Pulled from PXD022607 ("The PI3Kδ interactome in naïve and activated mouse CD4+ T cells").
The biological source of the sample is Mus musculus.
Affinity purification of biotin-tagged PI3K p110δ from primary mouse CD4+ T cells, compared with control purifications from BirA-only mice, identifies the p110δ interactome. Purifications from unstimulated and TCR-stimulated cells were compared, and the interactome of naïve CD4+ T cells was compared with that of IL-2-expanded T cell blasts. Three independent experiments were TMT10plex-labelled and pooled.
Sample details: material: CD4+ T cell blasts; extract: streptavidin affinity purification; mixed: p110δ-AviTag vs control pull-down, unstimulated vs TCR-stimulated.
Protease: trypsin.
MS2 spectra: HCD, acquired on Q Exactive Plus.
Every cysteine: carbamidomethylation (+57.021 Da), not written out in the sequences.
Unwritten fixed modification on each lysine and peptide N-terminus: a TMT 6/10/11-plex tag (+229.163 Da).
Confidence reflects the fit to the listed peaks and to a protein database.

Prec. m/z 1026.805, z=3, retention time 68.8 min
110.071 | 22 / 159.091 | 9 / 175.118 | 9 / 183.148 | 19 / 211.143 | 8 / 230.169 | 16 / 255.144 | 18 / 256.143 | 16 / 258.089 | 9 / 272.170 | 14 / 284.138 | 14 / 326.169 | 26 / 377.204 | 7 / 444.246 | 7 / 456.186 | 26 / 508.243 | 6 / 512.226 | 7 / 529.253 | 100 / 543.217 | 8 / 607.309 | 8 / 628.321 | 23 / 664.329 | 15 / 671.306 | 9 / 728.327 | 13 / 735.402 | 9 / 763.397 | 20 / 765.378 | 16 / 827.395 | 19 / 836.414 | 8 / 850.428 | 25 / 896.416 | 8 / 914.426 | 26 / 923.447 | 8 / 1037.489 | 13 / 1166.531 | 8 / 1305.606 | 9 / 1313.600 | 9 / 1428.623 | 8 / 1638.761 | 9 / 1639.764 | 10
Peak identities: 110.07 (Imm-H) | 159.09 (Imm-W) | 175.12 (y1) | 183.15 (int(PI-CO)) | 211.14 (int(PI)) | 230.17 (intact tag) | 255.14 (y2-NH3) | 256.14 (int(PW-CO)) | 258.09 (int(PC)) | 272.17 (y2) | 284.14 (int(PW)) | 326.17 (int(PID)) | 377.20 (b1) | 444.25 (b2-CH4SO) | 456.19 (int(PWGD)) | 508.24 (b2) | 512.23 (y4-NH3) | 529.25 (y4) | 607.31 (b3-CH4SO) | 628.32 (y5) | 664.33 (b4-CH4SO) | 671.31 (b3) | 728.33 (b4) | 763.40 (b5-CH4SO) | 765.38 (y6) | 827.40 (b5) | 836.41 (y7) | 850.43 (b6-CH4SO) | 896.42 (b6-H2O) | 914.43 (b6) | 923.45 (y8) | 1037.49 (y9) | 1166.53 (y10) | 1305.61 (b10-CH4SO) | 1313.60 (y11) | 1428.62 (y12) | 1638.76 (y14) | 1639.76 (y14+i)
Peptide: M(+15.99)MYGVSPWGDAPIDFENSAHVPCPR
Certainty: 0.80
Other candidates: MM(+15.99)YGVSPWGDAPIDFENSAHVPCPR - 0.20
Protein's organism: Mus musculus; Precursor neutral mass: 3077.393 Da